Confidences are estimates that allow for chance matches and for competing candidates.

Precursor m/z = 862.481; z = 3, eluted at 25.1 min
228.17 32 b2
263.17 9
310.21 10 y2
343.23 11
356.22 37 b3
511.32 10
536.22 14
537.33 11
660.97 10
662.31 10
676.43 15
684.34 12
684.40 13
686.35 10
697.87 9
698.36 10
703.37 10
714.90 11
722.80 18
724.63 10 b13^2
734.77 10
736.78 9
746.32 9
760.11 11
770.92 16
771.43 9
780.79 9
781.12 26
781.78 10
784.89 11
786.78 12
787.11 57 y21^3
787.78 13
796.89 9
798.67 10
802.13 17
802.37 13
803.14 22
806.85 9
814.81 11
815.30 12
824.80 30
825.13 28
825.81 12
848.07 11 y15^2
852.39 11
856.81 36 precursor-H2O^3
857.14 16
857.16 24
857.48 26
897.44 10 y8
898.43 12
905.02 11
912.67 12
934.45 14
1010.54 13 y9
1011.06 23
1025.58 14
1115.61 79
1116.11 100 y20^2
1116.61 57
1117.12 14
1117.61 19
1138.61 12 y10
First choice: INQPLPDLKNVKSKIGSTDNIKY (good)
PTMs: none
Monoisotopic mass: 2584.4225 Da
Intensity explained: 28%
Bonds covered: 7 of 22
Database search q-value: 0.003
Taxon: Homo sapiens
Observed mass: 2584.421 Da
Residues the ladder does not order: I1-N2, P4-L8, K9-S13, G16-I21, K22-Y23

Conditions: Sample species: Homo sapiens. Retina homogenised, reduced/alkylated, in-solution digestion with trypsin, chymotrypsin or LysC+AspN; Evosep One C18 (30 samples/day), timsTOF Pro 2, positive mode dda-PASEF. Experimental condition: material: neural retina; clinical group: healthy (no visual impairment). Digestion protease: chymotrypsin. Tandem mass spectra were obtained on timsTOF Pro 2. Fragments were measured at unit resolution, so match them within 0.5 m/z.